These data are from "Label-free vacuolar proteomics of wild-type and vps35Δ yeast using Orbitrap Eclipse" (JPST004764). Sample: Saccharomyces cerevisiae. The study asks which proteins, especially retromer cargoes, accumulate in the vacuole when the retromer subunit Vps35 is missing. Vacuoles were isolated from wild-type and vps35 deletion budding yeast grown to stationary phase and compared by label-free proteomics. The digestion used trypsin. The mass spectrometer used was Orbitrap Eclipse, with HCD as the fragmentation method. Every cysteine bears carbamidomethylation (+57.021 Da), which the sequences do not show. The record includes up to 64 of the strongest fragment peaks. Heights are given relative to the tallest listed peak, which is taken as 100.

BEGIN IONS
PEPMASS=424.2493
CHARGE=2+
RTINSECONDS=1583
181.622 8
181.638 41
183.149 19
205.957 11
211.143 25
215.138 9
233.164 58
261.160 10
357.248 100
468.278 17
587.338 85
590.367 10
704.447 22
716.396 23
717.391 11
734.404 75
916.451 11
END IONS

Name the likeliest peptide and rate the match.
1. LFTEPIK [0.95]

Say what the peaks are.
int. PI-CO 183.15
int. PI 211.14
a2 233.16
b2 261.16
y3 357.25
y4-H2O 468.28
y5 587.34
y6-H2O 716.40
y6-NH3 717.39
y6 734.40

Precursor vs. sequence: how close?
The calculated m/z is 424.2498, so the error is -1.2 ppm.

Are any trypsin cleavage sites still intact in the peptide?
The peptide contains none.

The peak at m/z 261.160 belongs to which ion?
Ion b2 is the peak at m/z 261.160: the first 2 residues (LF), charge 1+.